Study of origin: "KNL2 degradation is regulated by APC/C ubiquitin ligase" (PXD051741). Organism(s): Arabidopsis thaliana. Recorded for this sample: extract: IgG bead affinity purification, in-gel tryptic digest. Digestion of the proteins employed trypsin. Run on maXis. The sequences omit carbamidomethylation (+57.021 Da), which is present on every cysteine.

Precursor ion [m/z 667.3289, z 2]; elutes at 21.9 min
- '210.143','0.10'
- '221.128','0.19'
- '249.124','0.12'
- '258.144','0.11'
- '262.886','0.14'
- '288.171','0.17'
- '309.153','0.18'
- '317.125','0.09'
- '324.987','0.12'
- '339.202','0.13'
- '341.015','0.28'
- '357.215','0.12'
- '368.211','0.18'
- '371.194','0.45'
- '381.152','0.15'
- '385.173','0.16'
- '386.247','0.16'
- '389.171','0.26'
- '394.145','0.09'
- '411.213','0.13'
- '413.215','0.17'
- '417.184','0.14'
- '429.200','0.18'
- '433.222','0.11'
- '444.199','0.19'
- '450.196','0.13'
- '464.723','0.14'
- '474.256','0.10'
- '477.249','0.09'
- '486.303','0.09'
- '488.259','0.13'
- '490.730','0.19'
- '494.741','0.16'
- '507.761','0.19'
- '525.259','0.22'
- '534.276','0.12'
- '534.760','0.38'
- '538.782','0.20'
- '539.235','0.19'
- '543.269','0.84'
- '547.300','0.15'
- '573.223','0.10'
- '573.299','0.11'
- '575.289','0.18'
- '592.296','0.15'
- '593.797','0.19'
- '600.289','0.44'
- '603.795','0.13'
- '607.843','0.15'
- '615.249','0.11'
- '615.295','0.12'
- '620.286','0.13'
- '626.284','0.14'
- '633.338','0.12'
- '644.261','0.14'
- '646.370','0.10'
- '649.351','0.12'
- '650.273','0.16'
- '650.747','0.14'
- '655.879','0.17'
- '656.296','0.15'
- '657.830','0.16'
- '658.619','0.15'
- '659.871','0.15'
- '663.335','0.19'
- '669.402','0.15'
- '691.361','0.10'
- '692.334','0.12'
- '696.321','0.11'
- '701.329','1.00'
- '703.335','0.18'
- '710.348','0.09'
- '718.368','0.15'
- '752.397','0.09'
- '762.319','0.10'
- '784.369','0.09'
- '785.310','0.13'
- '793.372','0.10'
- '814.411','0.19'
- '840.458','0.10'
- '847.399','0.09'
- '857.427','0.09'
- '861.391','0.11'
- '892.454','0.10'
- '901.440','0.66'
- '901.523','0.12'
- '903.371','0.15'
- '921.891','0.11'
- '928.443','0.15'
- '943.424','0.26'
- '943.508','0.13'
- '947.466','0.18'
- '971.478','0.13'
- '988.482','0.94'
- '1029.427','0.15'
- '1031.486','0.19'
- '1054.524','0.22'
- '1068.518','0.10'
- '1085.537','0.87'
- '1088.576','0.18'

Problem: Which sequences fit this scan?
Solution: FTPSSLTSNSHR (confidence 99%)

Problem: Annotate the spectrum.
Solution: y6 = 701.329, y9 = 988.482, y10 = 1085.537, y10++ = 543.269, y8 = 901.440, y5 = 600.289, y10-NH3++ = 534.760, a2 = 221.128, y11++ = 593.797, y7 = 814.411, y9++ = 494.741, b2 = 249.124, y10-NH3 = 1068.518

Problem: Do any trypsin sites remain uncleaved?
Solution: No missed sites.